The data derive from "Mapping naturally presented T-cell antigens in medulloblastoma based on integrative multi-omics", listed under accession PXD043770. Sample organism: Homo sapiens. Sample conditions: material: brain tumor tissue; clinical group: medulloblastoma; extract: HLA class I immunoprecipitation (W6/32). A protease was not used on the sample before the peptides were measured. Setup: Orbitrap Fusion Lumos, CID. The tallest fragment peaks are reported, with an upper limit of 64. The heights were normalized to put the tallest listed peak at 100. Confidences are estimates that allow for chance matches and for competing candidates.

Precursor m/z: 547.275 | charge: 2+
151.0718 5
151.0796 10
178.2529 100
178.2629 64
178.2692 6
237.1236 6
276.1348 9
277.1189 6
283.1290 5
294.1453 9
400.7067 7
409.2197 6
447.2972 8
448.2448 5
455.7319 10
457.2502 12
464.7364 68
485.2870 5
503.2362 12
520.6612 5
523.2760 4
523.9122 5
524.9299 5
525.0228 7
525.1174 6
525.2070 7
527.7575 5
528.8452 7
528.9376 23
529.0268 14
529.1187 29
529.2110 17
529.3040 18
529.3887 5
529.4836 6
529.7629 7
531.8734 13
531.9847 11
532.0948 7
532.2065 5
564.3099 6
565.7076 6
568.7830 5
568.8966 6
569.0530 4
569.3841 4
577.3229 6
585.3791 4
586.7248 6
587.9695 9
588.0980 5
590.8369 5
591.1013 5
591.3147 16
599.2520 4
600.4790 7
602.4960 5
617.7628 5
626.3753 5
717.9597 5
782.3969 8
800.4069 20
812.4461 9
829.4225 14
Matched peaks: 294.1453 -> y2, 591.3147 -> y5, 503.2362 -> b4, 800.4069 -> b7, 400.7067 -> b7++, 464.7364 -> b8++, 276.1348 -> y2-H2O, 277.1189 -> y2-NH3, 782.3969 -> b7-H2O, 455.7319 -> b8-H2O++
Assignment: DHHLPTVQF [highly likely, 90%]
Calculated monoisotopic mass: 1092.5352 Da
Explained intensity: 23%
Bonds covered: 3 of 8
Source protein: Replication protein A 70 kDa DNA-binding subunit (RPA1, P27694)
Observed mass: 1092.535 Da
Order taken from the database: D1-L4, P5-V7